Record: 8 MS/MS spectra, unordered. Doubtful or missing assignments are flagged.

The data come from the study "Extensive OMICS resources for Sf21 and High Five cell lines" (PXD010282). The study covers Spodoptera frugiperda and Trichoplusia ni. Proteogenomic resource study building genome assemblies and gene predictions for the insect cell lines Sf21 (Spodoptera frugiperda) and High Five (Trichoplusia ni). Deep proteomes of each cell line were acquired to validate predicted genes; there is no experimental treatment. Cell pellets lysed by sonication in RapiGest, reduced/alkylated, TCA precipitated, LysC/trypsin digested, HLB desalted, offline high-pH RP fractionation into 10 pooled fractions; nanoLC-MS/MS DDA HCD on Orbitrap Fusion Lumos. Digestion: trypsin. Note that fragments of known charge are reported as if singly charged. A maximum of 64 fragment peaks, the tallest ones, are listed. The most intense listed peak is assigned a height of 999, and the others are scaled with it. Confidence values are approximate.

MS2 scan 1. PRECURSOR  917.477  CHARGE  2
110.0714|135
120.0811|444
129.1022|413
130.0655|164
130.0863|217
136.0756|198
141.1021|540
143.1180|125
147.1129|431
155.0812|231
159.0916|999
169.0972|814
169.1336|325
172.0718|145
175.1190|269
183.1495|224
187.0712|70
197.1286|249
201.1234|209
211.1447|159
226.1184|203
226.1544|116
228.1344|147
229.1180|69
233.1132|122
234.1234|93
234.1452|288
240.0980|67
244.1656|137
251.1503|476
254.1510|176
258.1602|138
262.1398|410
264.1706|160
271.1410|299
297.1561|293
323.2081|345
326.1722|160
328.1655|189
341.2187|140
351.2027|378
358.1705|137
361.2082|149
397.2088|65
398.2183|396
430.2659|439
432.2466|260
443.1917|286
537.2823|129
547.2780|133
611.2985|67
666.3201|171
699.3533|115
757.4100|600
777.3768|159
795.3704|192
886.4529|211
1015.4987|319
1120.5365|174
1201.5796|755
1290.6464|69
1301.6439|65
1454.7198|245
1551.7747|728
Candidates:
- APLPGPVWEEPLDAVDK at M+1 0.99
Precursor neutral mass: 1832.939 Da (M+1 peak)
Labelled peaks:
  147.1129 y1
  262.1398 y2
  361.2082 y3
  432.2466 y4
  547.2780 y5
  757.4100 y7
  886.4529 y8
  1015.4987 y9
  1201.5796 y10
  699.3533 y12^2+
  1454.7198 y13
  1551.7747 y14
  169.0972 b2
  129.1022 y1-H2O
  130.0863 y1-NH3
  264.1706 b3-H2O
  141.1021 a2
  155.0812 int(PG)
  169.1336 int(PV-CO)
  183.1495 int(PL-CO)
  187.0712 int(DA)
  197.1286 int(PV)
  201.1234 int(LD-CO)
  211.1447 int(PL)
  229.1180 int(LD)
  254.1510 int(GPV)
  326.1722 int(PLD)
  351.2027 int(PGPV)
  397.2088 int(PLDA)
  537.2823 int(PGPVW)
  159.0916 imm W

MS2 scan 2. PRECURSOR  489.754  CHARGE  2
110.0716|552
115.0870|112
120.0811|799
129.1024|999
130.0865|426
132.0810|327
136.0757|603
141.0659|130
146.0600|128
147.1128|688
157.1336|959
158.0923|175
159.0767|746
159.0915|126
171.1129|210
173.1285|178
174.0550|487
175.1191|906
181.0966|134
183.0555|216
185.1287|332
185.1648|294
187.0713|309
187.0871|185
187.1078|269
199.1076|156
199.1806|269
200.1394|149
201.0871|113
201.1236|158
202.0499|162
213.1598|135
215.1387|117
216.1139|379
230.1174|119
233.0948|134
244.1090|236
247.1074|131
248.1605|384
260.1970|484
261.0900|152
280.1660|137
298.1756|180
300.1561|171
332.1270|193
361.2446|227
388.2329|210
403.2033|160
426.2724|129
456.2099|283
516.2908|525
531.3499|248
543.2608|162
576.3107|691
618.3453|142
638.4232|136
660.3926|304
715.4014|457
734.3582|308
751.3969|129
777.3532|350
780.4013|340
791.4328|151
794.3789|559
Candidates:
- DAMEAVITK at M+1 0.99
Precursor neutral mass: 977.493 Da (M+1 peak)
Labelled peaks:
  147.1128 y1
  248.1605 y2
  361.2446 y3
  531.3499 y5
  660.3926 y6
  791.4328 y7
  187.0713 b2
  129.1024 y1-H2O
  130.0865 y1-NH3
  159.0767 a2

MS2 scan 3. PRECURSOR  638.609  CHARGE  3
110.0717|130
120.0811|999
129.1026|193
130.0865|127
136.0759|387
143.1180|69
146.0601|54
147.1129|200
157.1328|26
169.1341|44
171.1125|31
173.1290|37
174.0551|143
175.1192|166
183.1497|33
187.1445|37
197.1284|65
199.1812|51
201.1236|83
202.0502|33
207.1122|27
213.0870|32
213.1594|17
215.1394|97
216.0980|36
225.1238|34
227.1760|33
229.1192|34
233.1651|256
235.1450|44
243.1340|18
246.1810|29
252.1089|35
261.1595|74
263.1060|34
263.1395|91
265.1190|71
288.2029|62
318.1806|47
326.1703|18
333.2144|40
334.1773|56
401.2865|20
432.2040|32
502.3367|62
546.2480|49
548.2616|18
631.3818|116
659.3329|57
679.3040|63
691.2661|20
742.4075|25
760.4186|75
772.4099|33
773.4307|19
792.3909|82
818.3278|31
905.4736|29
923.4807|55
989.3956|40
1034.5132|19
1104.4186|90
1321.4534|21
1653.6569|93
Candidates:
- FLGLFEEDDYNAESVK + a calcium ion in place of two protons (+37.947 Da) (site open) 0.40
Precursor neutral mass: 1912.805 Da
Labelled peaks:
  147.1129 y1
  246.1810 y2
  333.2144 y3
  1653.6569 y14
  261.1595 b2
  318.1806 b3
  989.3956 b8
  1104.4186 b9
  129.1026 y1-H2O
  130.0865 y1-NH3
  792.3909 y7-H2O
  818.3278 y14-H2O^2+
  233.1651 a2
  143.1180 int(LG-CO)
  171.1125 int(LG)
  120.0811 imm F
  136.0759 imm Y

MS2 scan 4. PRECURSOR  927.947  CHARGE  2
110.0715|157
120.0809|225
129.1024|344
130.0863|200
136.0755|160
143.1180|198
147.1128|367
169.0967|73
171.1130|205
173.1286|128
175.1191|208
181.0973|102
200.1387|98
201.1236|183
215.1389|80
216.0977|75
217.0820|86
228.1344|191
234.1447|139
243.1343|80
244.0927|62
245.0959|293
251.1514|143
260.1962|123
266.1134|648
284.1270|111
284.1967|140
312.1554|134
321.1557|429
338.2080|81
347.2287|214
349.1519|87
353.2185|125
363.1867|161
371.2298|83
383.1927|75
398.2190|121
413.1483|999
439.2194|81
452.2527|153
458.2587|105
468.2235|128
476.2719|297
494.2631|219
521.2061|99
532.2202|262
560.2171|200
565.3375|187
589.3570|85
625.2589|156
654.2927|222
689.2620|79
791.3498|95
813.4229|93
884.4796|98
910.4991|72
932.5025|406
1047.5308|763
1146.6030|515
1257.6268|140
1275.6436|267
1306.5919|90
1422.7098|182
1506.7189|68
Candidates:
- EGPM[Oxidation]FEVN[Deamidated]GTNALESLK at M+2 0.90
Precursor neutral mass: 1853.879 Da (M+2 peak)
Labelled peaks:
  147.1128 y1
  260.1962 y2
  347.2287 y3
  476.2719 y4
  589.3570 y5
  932.5025 y9
  1047.5308 y10
  1146.6030 y11
  1275.6436 y12
  1422.7098 y13
  284.1270 b3
  129.1024 y1-H2O
  130.0863 y1-NH3
  458.2587 y4-H2O
  1257.6268 y12-H2O
  266.1134 b3-H2O
  413.1483 b4-H2O
  560.2171 b5-H2O
  689.2620 b6-H2O
  173.1286 int(SL-CO)
  201.1236 int(SL)
  215.1389 int(LE-CO)
  216.0977 int(TN)
  217.0820 int(ES)
  243.1343 int(LE)
  245.0959 int(PM[Oxidation])
  521.2061 int(PM[Oxidation]FE)
  120.0809 imm F

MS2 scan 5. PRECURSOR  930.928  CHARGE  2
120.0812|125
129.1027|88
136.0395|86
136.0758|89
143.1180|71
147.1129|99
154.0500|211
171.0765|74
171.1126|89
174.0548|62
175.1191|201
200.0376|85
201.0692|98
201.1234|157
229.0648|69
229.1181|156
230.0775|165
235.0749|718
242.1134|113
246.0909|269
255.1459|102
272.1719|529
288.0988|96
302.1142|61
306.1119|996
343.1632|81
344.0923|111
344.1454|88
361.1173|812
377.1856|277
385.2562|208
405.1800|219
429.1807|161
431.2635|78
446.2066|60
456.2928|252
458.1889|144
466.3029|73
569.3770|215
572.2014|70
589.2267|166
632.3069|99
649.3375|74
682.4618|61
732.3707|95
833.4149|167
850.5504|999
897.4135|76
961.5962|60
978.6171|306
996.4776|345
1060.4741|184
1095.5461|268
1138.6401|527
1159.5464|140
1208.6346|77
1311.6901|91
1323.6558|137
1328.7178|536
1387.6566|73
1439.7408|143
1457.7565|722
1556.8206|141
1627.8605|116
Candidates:
- MNDIDIVYTM[Oxidation]W[Dioxidation]GNLK 0.90
Precursor neutral mass: 1859.841 Da
Labelled peaks:
  147.1129 y1
  431.2635 y4
  897.4135 y7
  1060.4741 y8
  1159.5464 y9
  1387.6566 y11
  246.0909 b2
  361.1173 b3
  589.2267 b5
  129.1027 y1-H2O
  632.3069 y5-NH3
  732.3707 y6-CH4SO
  833.4149 y7-CH4SO
  996.4776 y8-CH4SO
  1095.5461 y9-CH4SO
  1208.6346 y10-CH4SO
  1323.6558 y11-CH4SO
  229.0648 b2-NH3
  344.0923 b3-NH3
  572.2014 b5-NH3
  136.0758 imm Y

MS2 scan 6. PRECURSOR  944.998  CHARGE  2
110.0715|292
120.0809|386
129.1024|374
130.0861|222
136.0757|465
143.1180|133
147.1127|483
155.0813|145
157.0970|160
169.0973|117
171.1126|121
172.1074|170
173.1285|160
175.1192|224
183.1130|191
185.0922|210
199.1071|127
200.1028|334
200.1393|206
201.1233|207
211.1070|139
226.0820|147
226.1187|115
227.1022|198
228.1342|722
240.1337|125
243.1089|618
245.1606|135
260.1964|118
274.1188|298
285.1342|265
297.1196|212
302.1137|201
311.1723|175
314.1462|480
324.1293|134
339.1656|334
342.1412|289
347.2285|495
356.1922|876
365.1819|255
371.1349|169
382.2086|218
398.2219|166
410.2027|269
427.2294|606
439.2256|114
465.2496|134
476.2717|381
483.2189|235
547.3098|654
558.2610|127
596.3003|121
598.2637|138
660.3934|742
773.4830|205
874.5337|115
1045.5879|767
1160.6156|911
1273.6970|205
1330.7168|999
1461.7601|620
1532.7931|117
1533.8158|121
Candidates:
- LNQAMGIDGNTILAESLK at M+1 0.99
Precursor neutral mass: 1887.981 Da (M+1 peak)
Labelled peaks:
  147.1127 y1
  260.1964 y2
  347.2285 y3
  476.2717 y4
  547.3098 y5
  660.3934 y6
  773.4830 y7
  1045.5879 y10
  1160.6156 y11
  1273.6970 y12
  1330.7168 y13
  1461.7601 y14
  1532.7931 y15
  228.1342 b2
  356.1922 b3
  427.2294 b4
  129.1024 y1-H2O
  130.0861 y1-NH3
  211.1070 b2-NH3
  339.1656 b3-NH3
  410.2027 b4-NH3
  598.2637 b6-NH3
  200.1393 a2
  143.1180 int(GI-CO)
  171.1126 int(GI)
  172.1074 int(QA-CO)
  173.1285 int(SL-CO)
  183.1130 int(SL-H2O)
  200.1028 int(QA)
  201.1233 int(SL)
  243.1089 int(NQ)
  314.1462 int(NQA)

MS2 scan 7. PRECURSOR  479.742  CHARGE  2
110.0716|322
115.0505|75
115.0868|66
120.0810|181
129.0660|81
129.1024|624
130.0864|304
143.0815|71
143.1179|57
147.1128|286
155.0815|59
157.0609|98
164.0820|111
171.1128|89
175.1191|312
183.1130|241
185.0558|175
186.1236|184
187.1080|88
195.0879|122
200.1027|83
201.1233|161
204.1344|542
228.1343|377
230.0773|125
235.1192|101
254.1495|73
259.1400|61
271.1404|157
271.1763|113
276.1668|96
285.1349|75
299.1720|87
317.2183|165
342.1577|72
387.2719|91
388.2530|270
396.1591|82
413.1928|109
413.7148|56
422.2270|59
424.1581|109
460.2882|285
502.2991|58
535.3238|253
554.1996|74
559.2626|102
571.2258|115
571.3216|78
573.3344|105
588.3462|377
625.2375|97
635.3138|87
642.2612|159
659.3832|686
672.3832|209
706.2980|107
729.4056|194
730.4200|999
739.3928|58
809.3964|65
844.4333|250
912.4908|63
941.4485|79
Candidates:
- NN[Deamidated]GHFALGK 0.95
Precursor neutral mass: 957.469 Da
Labelled peaks:
  147.1128 y1
  204.1344 y2
  317.2183 y3
  388.2530 y4
  535.3238 y5
  672.3832 y6
  729.4056 y7
  844.4333 y8
  230.0773 b2
  424.1581 b4
  571.2258 b5
  642.2612 b6
  129.1024 y1-H2O
  130.0864 y1-NH3
  186.1236 y2-H2O
  187.1080 y2-NH3
  554.1996 b5-NH3
  625.2375 b6-NH3
  342.1577 int(GHF)
  413.1928 int(GHFA)
  110.0716 imm H
  120.0810 imm F

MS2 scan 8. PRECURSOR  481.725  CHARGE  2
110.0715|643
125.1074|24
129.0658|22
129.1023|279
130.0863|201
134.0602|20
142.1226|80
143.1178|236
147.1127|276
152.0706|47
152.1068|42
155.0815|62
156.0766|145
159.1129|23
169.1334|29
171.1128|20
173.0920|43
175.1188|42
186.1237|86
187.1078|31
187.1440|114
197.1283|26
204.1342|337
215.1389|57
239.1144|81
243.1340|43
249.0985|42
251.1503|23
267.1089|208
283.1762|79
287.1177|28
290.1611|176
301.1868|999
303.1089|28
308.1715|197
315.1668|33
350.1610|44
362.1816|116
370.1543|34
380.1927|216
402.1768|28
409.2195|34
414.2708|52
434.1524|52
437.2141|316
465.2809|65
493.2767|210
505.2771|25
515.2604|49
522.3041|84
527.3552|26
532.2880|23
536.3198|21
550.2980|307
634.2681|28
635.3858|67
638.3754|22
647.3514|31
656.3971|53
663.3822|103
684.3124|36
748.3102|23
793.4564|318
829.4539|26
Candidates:
- LTNSLM[Oxidation]MH 0.45
- LTNSLMM[Oxidation]H 0.20
Precursor neutral mass: 961.435 Da
Labelled peaks (first sequence):
  156.0766 y1
  287.1177 y2
  434.1524 y3
  634.2681 y5
  748.3102 y6
  215.1389 b2
  370.1543 y3-CH4SO
  684.3124 y6-CH4SO
  197.1283 b2-H2O
  187.1440 a2
  301.1868 a3
  315.1668 int(NSL)
  110.0715 imm H